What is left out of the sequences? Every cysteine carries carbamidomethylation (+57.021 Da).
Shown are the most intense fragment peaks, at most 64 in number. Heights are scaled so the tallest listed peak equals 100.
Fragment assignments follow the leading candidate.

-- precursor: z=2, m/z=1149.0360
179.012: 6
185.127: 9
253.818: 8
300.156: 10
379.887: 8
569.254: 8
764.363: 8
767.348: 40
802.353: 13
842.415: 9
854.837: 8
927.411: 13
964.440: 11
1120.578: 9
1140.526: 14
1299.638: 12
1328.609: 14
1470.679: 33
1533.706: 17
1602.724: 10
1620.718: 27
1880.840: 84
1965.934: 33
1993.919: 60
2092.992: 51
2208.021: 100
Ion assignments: 1328.609 is y13, 1470.679 is y15, 185.127 is b2, 300.156 is b3, 1620.718 is b18, 1880.840 is b20, 1993.919 is b21, 2092.992 is b22, 2208.021 is b23, 1602.724 is b18-H2O, 1965.934 is a21, 1140.526 is p-NH3²⁺
Matches:
* LADANEGGVAAGLGALDSPYLVDA, carrying a calcium ion in place of two protons (+37.947 Da) at an undetermined site (uncertain, 40%)
Measured neutral mass: 2296.057 Da

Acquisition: The study covers Spodoptera frugiperda and Trichoplusia ni. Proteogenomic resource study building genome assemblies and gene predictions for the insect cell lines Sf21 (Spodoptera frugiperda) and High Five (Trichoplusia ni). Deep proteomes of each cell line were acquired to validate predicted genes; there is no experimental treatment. Sample conditions: strain: High Five; material: cells; extract: tryptic peptides, high pH reversed-phase prefractionated; method: MaxQuant Andromeda peak list, HCD FTMS. Enzymatic digestion was performed using trypsin. Note that fragments of known charge are reported as if singly charged.